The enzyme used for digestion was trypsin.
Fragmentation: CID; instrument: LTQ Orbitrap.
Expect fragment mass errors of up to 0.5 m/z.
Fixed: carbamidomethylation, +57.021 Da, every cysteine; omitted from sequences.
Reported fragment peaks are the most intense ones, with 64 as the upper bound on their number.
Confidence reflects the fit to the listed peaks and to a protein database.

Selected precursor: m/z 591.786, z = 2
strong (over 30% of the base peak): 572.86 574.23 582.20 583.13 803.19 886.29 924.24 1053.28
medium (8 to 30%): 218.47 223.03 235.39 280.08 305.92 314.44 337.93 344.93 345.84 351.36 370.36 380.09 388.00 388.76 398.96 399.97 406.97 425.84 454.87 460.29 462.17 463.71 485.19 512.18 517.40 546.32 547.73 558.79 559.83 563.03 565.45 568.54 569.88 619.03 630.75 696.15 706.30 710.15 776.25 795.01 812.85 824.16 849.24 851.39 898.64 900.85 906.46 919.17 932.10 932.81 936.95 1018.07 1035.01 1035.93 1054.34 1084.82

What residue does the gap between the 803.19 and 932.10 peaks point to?
Difference 128.91, in line with glutamate (E) (residue mass 129.04).

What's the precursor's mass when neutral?
It is 1181.557 Da, since (m/z − 1.00728) × 2 gives that value.

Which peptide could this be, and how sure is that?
{"SYEDELTVAR": "high, 85%", "something else": "very low, 15%"}

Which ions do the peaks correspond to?
- y3, 344.93
- y5^2, 280.08
- y7, 803.19
- y8, 932.10
- b3, 380.09
- b8-H2O, 919.17
- a2, 223.03

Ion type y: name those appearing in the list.
y3, y5, y7 and y8.

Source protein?
UPF0145 protein C8U37_1214 (C8U37_1214, A0A2T5ICS8), residues 49 to 58.

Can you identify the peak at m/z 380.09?
Peak at m/z 380.09, assigned b3: the first 3 residues (SYE), charge 1+.